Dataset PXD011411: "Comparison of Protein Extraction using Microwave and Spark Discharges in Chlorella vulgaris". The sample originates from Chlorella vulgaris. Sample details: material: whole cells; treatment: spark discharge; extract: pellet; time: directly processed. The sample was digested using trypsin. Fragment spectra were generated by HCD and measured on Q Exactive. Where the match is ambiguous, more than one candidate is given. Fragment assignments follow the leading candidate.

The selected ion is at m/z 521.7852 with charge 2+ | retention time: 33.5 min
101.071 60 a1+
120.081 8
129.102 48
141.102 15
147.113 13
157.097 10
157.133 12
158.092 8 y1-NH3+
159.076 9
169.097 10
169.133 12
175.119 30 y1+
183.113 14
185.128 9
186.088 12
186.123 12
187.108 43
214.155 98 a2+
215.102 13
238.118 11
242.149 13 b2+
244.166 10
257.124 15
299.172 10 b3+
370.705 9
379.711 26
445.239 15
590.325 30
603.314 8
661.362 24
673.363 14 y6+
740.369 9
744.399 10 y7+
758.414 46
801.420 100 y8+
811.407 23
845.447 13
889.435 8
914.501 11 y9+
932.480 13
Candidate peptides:
  (cam)-ALGAAEQAVR | 80%
Neutral mass: 1041.556 Da